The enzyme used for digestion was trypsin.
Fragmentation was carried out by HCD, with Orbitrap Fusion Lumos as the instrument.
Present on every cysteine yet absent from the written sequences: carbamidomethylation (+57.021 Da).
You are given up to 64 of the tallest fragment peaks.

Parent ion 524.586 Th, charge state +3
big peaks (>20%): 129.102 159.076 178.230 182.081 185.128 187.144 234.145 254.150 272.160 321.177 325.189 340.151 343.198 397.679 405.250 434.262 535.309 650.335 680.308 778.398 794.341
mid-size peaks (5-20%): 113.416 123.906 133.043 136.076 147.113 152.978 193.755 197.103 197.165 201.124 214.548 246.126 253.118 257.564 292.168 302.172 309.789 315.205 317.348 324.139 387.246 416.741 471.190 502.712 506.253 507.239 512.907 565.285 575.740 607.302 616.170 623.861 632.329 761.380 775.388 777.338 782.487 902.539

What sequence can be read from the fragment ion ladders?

The precursor is at m/z 524.586, its charge is 3+, and its neutral mass is 1570.736 Da.

The y ladder begins at 19.018 (water plus a proton) and is read from the C-terminus:
y1 147.113: +128.095 = K
y2 234.145: +87.032 = S
y3 321.177: +87.032 = S
y4 434.262: +113.085 = L/I
y5 535.309: +101.047 = T
y6 650.335: +115.026 = D
y7 778.398: +128.063 = Q
Between the last y ion and the whole peptide (MH+): 793.35 = a stretch of undetermined residues

For the b series, read from the N-terminus and start from a proton (1.007):
b2 292.168: +291.161 = possibly K + Y (order not shown)
b3 405.250: +113.082 = L/I
b4 565.285: +160.035 = C(+57.02)
b5 680.308: +115.023 = D

The complement of y 778.398 lies 114.04 from b 680.308: N

Result: [gap 291.161]LCDNQDTLSSK, incomplete where a mass is shown. L stands for leucine or isoleucine, which have the same mass.

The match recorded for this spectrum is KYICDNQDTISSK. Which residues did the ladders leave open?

KY weighs 291.158, for the gap of 291.161.
Whole peptide: calculated 1570.730 Da, measured 1570.736.

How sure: very strong
What each peak is: y1-H2O = 129.102 | Imm-C(cam) = 133.043 | Imm-Y = 136.076 | y1 = 147.113 | internal IS = 201.124 | y2 = 234.145 | b2 = 292.168 | internal TIS = 302.172 | y3 = 321.177 | b6++ = 397.679 | b3 = 405.250 | y4 = 434.262 | y5 = 535.309 | b4 = 565.285 | y10-NH3++ = 575.740 | y6-H2O = 632.329 | y6 = 650.335 | b5 = 680.308 | y7 = 778.398